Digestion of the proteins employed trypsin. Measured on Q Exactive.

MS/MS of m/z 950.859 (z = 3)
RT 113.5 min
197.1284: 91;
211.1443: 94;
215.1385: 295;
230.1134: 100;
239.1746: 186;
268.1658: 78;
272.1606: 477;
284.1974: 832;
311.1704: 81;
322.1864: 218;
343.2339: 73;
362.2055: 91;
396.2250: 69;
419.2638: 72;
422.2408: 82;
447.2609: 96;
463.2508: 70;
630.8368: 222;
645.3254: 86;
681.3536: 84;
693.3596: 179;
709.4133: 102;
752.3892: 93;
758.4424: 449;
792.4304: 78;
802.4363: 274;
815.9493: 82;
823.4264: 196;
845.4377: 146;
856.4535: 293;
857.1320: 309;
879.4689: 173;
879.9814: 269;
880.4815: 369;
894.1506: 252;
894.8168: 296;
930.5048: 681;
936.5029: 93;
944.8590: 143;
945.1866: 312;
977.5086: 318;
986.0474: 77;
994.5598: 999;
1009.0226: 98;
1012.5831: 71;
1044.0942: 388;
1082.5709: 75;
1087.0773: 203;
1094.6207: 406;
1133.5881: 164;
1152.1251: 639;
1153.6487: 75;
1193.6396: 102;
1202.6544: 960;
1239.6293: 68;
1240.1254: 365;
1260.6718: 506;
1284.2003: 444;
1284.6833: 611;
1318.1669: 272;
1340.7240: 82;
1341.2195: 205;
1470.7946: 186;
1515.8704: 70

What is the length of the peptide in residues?
Residues: 27.

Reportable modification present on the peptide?
The answer is no.

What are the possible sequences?
GLLYTDTVKTQDVASFVAGLLGNRVGR (confidence 99%)

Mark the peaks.
1012.5831 -> y10, 1515.8704 -> y15, 758.4424 -> y15 2+, 815.9493 -> y16 2+, 879.9814 -> y17 2+, 930.5048 -> y18 2+, 994.5598 -> y19 2+, 1044.0942 -> y20 2+, 1094.6207 -> y21 2+, 1152.1251 -> y22 2+, 1202.6544 -> y23 2+, 1284.2003 -> y24 2+, 856.4535 -> y24 3+, 1340.7240 -> y25 2+, 894.1506 -> y25 3+, 284.1974 -> b3, 447.2609 -> b4, 1260.6718 -> b24 2+, 986.0474 -> y19-NH3 2+, 1193.6396 -> y23-H2O 2+, 645.3254 -> b6-H2O, 845.4377 -> b8-H2O, 419.2638 -> a4, 944.8590 -> precursor-H2O 3+, 945.1866 -> precursor-NH3 3+, 230.1134 -> int(TQ), 880.4815 -> y17 2+ 13C, 1341.2195 -> y25 2+ 13C
Probable second peptide in the scan: TLGVSLDETTRPADVEDILAAFATGTGK [z=3] - 215.1385 -> b2, 272.1606 -> b3, 362.2055 -> y4, 463.2508 -> y5, 681.3536 -> y7, 752.3892 -> y8, 823.4264 -> y9